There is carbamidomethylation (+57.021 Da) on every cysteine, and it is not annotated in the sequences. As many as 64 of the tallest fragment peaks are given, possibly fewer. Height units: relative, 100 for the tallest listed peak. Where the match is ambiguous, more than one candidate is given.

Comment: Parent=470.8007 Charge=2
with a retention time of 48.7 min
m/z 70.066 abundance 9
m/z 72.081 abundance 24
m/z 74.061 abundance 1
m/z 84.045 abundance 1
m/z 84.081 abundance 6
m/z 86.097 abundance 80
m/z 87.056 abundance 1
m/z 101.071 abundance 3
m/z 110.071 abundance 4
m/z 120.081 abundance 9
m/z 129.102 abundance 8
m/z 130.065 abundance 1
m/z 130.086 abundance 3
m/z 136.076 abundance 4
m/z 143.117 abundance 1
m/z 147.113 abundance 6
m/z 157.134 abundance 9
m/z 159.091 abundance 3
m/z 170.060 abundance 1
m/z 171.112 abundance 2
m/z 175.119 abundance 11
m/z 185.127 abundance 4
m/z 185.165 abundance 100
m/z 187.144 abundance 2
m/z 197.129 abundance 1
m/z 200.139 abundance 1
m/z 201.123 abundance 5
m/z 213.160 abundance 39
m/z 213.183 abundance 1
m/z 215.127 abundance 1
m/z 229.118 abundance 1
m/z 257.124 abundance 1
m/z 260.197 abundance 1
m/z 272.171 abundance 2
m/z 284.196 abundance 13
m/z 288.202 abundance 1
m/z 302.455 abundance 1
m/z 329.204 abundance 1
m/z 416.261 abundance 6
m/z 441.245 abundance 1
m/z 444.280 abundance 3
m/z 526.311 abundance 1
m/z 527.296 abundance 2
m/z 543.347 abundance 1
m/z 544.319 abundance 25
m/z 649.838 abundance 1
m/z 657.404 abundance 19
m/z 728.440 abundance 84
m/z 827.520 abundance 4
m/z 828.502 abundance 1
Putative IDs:
1. LVALQQLR: near certain
Calculated mass: 939.5866 Da | Precursor error: +0.3 ppm | Share of listed intensity explained: 83% | Bonds covered: 6 of 7 | Residues the ladder does not order: L1-V2
Labelled peaks:
mz,ion
72.081,immonium V
84.045,immonium Q-NH3
86.097,immonium L/I
101.071,immonium Q
143.117,int VA-CO
157.134,int AL-CO
171.112,int VA
175.119,y1+
185.127,int AL
185.165,a2+
213.160,b2+
257.124,int QQ
284.196,b3+
288.202,y2+
329.204,y5++
416.261,y3+
441.245,int ALQQ
526.311,y4-H2O+
527.296,y4-NH3+
544.319,y4+
657.404,y5+
728.440,y6+

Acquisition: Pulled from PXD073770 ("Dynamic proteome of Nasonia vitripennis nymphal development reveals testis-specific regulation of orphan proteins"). Sample source (organism): Nasonia vitripennis. Protease used: trypsin. Run on Q Exactive HF.